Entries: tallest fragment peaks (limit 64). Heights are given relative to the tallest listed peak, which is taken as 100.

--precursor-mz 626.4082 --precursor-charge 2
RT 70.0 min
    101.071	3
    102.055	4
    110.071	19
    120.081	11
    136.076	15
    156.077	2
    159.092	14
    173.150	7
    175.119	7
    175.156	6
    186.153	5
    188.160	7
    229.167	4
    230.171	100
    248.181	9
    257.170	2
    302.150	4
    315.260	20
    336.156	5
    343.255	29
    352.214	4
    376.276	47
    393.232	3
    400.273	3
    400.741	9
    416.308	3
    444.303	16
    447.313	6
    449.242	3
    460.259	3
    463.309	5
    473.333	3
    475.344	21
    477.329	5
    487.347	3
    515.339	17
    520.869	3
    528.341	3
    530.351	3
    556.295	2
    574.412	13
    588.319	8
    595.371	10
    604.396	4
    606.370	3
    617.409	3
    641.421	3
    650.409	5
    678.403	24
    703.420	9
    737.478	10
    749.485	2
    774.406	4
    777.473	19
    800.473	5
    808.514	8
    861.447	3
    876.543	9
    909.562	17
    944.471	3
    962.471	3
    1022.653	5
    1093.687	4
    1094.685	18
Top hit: [TMT6plex]-LTAYVVK[TMT6plex]
Confidence in the match: confident
Modified residues: a TMT 6/10/11-plex tag on the N-terminus and a TMT 6/10/11-plex tag on K7 | Elemental formula: C54[13C]8H104N10[15N]2O14 | Matched intensity: 61% | Bonds covered: 6 of 6 | Peptide ends: one end was not made by the enzyme | Order not shown by the fragments: none
Peak identities:
    101.071	3 ?
    102.055	4 ?
    110.071	19 ?
    120.081	11 ?
    136.076	15 imm(Y)
    156.077	2 ?
    159.092	14 ?
    173.150	7 ?
    175.119	7 ?
    175.156	6 ?
    186.153	5 ?
    188.160	7 ?
    229.167	4 ?
    230.171	100 intact tag
    248.181	9 ?
    257.170	2 ?
    302.150	4 ?
    315.260	20 a1+
    336.156	5 TAY internal
    343.255	29 b1+
    352.214	4 ?
    376.276	47 y1+
    393.232	3 ?
    400.273	3 ?
    400.741	9 ?
    416.308	3 a2+
    444.303	16 b2+
    447.313	6 ?
    449.242	3 ?
    460.259	3 ?
    463.309	5 ?
    473.333	3 ?
    475.344	21 y2+
    477.329	5 ?
    487.347	3 a3+
    515.339	17 b3+
    520.869	3 ?
    528.341	3 ?
    530.351	3 ?
    556.295	2 ?
    574.412	13 y3+
    588.319	8 ?
    595.371	10 ?
    604.396	4 ?
    606.370	3 ?
    617.409	3 prec-H2O++
    641.421	3 ?
    650.409	5 a4+
    678.403	24 b4+
    703.420	9 ?
    737.478	10 y4+
    749.485	2 ?
    774.406	4 ?
    777.473	19 b5+
    800.473	5 ?
    808.514	8 y5+
    861.447	3 ?
    876.543	9 b6+
    909.562	17 y6+
    944.471	3 ?
    962.471	3 ?
    1022.653	5 ?
    1093.687	4 ?
    1094.685	18 ?

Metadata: Sampled organism(s): Canis lupus. Recorded for this sample: material: serum. Proteins were subjected to digestion with trypsin. MS used: Q Exactive.